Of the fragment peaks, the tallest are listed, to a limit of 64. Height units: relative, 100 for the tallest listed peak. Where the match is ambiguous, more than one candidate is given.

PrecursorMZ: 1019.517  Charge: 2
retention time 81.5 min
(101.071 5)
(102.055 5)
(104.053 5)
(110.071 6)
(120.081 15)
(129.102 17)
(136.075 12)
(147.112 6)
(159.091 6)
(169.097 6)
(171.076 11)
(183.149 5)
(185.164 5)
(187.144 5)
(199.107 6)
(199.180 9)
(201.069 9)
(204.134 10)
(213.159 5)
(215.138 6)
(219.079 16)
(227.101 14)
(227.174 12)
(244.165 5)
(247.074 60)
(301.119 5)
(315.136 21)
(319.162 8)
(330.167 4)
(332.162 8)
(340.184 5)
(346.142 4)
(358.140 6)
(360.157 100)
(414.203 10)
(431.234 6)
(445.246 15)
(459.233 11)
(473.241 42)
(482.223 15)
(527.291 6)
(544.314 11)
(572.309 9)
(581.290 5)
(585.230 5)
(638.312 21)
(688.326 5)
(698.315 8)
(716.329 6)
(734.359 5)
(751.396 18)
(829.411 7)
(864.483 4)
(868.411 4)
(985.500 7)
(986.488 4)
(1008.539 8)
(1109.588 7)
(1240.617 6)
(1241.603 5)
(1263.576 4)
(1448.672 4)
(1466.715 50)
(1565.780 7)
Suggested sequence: N[+0.9840]MIIVPEMTGSIIGVYN[+0.9840]GK
Posterior probability: 0.98
Alternatives: n/a
Modified residues: deamidation on N1 and deamidation on N17
Elemental formula: C90H148N20O29S2
Theoretical neutral mass: 2037.0163 Da
Protein match: 40S ribosomal protein S15 (RpS15, Q7JZW2)
Species: Drosophila melanogaster
Residues the ladder does not order: N1-M2, P6-E7, G10-S11
Peak identities:
102.055 E immonium
104.053 M immonium
129.102 y1-H2O
136.075 Y immonium
147.112 y1
185.164 int IV-CO
199.107 int PE-CO
199.180 int II-CO
204.134 y2
213.159 int IV
219.079 a2
227.101 int PE
227.174 int II
247.074 b2
319.162 y3
332.162 a3
358.140 int PEM
360.157 b3
445.246 a4
473.241 b4
482.223 y4
544.314 a5
572.309 b5
581.290 y5
638.312 y6
751.396 y7
864.483 y8
1008.539 y10
1109.588 y11
1240.617 y12
1466.715 y14
1565.780 y15

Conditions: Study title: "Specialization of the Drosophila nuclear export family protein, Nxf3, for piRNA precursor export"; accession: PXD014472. Sampled organism(s): Drosophila melanogaster. Conditions of this sample: strain: w1118; material: ovary; genotype: wild type (control); time: 3-5 days old; treatment: Nxf3 immunoprecipitation; extract: anti-Nxf3 immunoprecipitate, on-bead trypsin digest. Digestion: trypsin. Which instrument and fragmentation? Q Exactive HF and HCD.